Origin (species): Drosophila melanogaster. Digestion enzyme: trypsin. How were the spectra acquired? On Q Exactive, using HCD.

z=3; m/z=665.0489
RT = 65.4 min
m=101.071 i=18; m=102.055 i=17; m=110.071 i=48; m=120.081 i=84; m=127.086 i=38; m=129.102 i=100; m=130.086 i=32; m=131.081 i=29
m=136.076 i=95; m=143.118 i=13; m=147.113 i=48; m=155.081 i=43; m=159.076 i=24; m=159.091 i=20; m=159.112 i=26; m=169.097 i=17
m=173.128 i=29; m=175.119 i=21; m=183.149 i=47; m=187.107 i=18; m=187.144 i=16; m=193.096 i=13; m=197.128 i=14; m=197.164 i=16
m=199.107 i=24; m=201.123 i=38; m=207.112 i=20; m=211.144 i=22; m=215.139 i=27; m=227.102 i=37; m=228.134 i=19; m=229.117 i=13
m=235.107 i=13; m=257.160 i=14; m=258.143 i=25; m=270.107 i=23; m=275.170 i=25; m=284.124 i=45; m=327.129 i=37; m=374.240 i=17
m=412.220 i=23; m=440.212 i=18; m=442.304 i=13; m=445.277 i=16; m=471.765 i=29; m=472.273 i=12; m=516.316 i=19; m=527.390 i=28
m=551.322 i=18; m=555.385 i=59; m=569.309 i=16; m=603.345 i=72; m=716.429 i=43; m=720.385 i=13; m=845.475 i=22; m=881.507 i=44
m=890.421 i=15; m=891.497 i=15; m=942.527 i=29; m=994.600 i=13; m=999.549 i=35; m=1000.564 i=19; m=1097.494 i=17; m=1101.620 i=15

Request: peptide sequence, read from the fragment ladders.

The precursor's neutral mass is 1992.125 Da, given m/z 665.0489 and charge 3+.

From the C-terminus, the y series, with water plus one proton (19.018) as its origin:
y1 147.113: +128.095 = K
y2 275.170: +128.057 = Q
y3 374.240: +99.070 = V
y4 445.277: +71.037 = A
y5 516.316: +71.039 = A
y6 603.345: +87.029 = S
y7 716.429: +113.084 = L/I
y8 845.475: +129.046 = E
y9 942.527: +97.052 = P
y10 999.549: +57.022 = G
Final y -> MH+: 993.58 = residues left unassigned

Here is the b series, read from the N-terminus and starting from a proton (1.007):
b ion 442.304: +441.297 = residues left unassigned
b ion 555.385: +113.081 = L/I
b ion 881.507: +326.122 = possibly Y + Y
b ion 994.600: +113.093 = L/I

Result: {441.297}L{326.122}LGPELSAAVQK, incomplete where a mass is shown. L stands for leucine or isoleucine, which have the same mass.

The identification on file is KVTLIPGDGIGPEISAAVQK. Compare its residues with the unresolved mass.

441.297 Da is KVTL, whose residues add up to 441.295.
326.122 Da is PGDG, whose residues add up to 326.123.
Total: 1992.126 Da calculated, 1992.125 Da from the precursor.

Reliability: very high
What each peak is: 147.113 = y1, 275.170 = y2, 374.240 = y3, 445.277 = y4, 516.316 = y5, 603.345 = y6, 716.429 = y7, 845.475 = y8, 942.527 = y9, 471.765 = y9^2, 999.549 = y10, 442.304 = b4, 555.385 = b5, 881.507 = b9, 994.600 = b10, 129.102 = y1-H2O, 130.086 = y1-NH3, 257.160 = y2-H2O, 258.143 = y2-NH3, 211.144 = b2-NH3, 527.390 = a5, 228.134 = GIG internal, 270.107 = PGD internal, 284.124 = GPE internal, 327.129 = PGDG internal, 440.212 = PGDGI internal, 101.071 = imm Q, 102.055 = imm E